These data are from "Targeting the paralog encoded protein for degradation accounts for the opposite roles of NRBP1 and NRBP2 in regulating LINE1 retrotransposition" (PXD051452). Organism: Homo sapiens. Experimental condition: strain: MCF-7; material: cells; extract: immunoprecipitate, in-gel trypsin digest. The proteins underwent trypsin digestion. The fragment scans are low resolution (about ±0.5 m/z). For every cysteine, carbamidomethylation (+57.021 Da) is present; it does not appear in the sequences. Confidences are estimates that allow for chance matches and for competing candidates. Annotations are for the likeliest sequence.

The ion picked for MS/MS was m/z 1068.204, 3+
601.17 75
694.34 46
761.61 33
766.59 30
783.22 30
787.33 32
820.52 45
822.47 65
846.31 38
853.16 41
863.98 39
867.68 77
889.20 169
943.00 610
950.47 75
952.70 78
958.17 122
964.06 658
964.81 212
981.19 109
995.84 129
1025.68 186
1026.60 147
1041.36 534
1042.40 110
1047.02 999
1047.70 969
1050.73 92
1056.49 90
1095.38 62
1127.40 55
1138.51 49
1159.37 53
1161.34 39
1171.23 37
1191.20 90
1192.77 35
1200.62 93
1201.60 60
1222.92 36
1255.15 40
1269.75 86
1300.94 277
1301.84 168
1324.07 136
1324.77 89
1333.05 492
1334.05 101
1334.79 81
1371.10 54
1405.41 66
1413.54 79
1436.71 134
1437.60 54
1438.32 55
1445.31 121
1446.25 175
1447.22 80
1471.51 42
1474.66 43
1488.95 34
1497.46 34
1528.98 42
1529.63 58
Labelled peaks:
* 1047.70 = b10-NH3
* 964.06 = y26+++
* 1333.05 = y24++
* 889.20 = y24+++
* 1324.07 = y24-NH3++ or y24-H2O++
* 1445.31 = y26++
* 1200.62 = y10
* 1191.20 = b22++
* 952.70 = b18++
* 950.47 = y8
* 822.47 = y7
* 1201.60 = y10 iso1
* 694.34 = y6
* 1528.98 = b28++
* 1255.15 = b23++
Candidates: {"LSIPKPNLNSTGVNM[+15.9949]M[+15.9949]SSVHLQQNNYGVK": "90%"}
Modifications: oxidation on M15 and oxidation on M16; Formula: C136H224N40O45S2; Monoisotopic mass: 3201.5911 Da; Taxon: Homo sapiens